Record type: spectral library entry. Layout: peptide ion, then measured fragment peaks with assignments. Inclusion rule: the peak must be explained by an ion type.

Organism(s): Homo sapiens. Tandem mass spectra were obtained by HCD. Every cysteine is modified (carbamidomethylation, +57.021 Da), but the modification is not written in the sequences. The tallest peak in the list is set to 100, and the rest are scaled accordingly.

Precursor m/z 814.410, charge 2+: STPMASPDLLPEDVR
1. Masse 175.120, Int. 16 "y1"
2. Masse 201.106, Int. 35 "int PM-CO"
3. Masse 213.088, Int. 7 "int PD"
4. Masse 229.101, Int. 48 "int PM"
5. Masse 268.130, Int. 10 "b3-H2O"
6. Masse 274.188, Int. 93 "y2"
7. Masse 300.139, Int. 29 "int PMA"
8. Masse 326.172, Int. 7 "int PDL"
9. Masse 387.170, Int. 22 "int PMAS"
10. Masse 389.217, Int. 5 "y3"
11. Masse 470.208, Int. 6 "b5-H2O"
12. Masse 598.287, Int. 5 "y5-NH3"
13. Masse 615.311, Int. 52 "y5"
14. Masse 720.363, Int. 5 "y13^2"
15. Masse 720.865, Int. 7 "y13^2 M+1"
16. Masse 728.396, Int. 12 "y6"
17. Masse 841.479, Int. 28 "y7"
18. Masse 956.500, Int. 9 "y8"
19. Masse 1053.562, Int. 100 "y9"
20. Masse 1140.592, Int. 32 "y10"
21. Masse 1211.629, Int. 31 "y11"
22. Masse 1342.671, Int. 5 "y12"
Confidence in the match: 0.90

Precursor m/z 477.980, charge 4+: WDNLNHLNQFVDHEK
1. Masse 110.071, Int. 34 "immonium H"
2. Masse 120.081, Int. 100 "immonium F"
3. Masse 129.102, Int. 12 "y1-H2O"
4. Masse 147.113, Int. 8 "y1"
5. Masse 159.091, Int. 73 "immonium W"
6. Masse 230.077, Int. 13 "int DN"
7. Masse 253.092, Int. 23 "int DH"
8. Masse 258.144, Int. 12 "y2-H2O"
9. Masse 267.107, Int. 14 "int HE"
10. Masse 276.155, Int. 13 "y2"
11. Masse 352.161, Int. 11 "int VDH"
12. Masse 365.194, Int. 10 "int LNH"
13. Masse 382.135, Int. 14 "int DHE"
14. Masse 413.214, Int. 36 "y3"
15. Masse 481.203, Int. 13 "int VDHE"
16. Masse 495.724, Int. 33 "b8-NH3^2"
17. Masse 504.237, Int. 25 "b8^2"
18. Masse 510.235, Int. 12 "y4-H2O"
19. Masse 528.240, Int. 74 "y4"
20. Masse 559.754, Int. 23 "b9-NH3^2"
21. Masse 609.298, Int. 13 "y5-H2O"
22. Masse 627.310, Int. 58 "y5"
23. Masse 763.314, Int. 14 "b6-NH3"
24. Masse 774.378, Int. 25 "y6"
25. Masse 990.443, Int. 10 "b8-NH3"
Confidence in the match: 0.99